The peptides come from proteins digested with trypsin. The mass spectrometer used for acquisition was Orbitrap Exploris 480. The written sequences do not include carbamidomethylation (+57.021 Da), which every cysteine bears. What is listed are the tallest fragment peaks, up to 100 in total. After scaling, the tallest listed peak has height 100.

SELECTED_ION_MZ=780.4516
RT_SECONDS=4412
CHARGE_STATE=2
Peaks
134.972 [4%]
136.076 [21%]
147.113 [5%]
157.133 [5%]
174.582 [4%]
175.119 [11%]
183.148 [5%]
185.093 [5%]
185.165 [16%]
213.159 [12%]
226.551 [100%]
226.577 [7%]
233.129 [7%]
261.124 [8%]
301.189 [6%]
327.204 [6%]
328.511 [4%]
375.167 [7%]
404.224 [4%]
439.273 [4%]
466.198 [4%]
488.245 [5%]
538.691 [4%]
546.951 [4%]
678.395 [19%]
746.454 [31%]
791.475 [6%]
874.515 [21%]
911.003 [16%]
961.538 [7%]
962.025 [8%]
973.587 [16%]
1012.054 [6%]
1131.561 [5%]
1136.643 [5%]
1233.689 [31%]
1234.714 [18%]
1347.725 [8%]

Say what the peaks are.
- y1+ +R, 175.119
- y6+, 746.454
- y7+ +Q, 874.515
- y8+ +V, 973.587
- y9+ +Y, 1136.643
- y10+ +P, 1233.689
- y11+ +N, 1347.725
- b2+ +LV, 213.159
- b3+ +N, 327.204
- a2+, 185.165
- internal-NPY, 375.167
- Imm-Y, 136.076

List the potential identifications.
LVNPYVQPVLYVR
Match confidence: 99%
Next best: none in contention